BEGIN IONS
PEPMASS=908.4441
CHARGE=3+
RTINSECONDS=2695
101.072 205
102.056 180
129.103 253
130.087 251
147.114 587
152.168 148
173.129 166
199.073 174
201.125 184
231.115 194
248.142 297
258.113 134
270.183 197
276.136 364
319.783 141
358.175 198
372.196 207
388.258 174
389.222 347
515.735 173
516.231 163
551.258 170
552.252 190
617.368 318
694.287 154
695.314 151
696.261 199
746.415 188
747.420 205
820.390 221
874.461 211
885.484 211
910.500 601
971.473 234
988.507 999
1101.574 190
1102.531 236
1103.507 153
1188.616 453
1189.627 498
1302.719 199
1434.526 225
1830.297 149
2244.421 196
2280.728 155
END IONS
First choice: QFISSQENNASSELSINQETQQIK (0.90)
Chemical formula: C113H183N33O45
Calculated monoisotopic mass: 2722.3046 Da
Error: +2.2 ppm
Share of listed intensity explained: 60%
Bonds covered: 11 of 23
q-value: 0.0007
Species: Saccharomyces cerevisiae
Neutral mass: 2722.310 Da
Fragment annotation: 147.114 (y1 +K), 388.258 (y3 +QI), 617.368 (y5 +TQ), 746.415 (y6 +E), 874.461 (y7 +Q), 988.507 (y8 +N), 1101.574 (y9 +I), 1188.616 (y10 +S), 276.136 (b2 +QF), 389.222 (b3 +I), 820.390 (b7), 129.103 (y1-H2O), 130.087 (y1-NH3), 971.473 (y8-NH3), 372.196 (b3-NH3), 101.072 (a1), 248.142 (a2), 173.129 (IS-CO internal), 201.125 (IS internal), 358.175 (TQQ internal), 102.056 (immonium E), 1189.627 (y10 iso1)

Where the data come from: Material from Saccharomyces cerevisiae was analysed. Sample details: material: mitochondria; genotype: wild type; method: Orbitrap Exploris 480, DDA positive mode. Enzyme used for proteolysis: trypsin. Tandem mass spectra were obtained by HCD.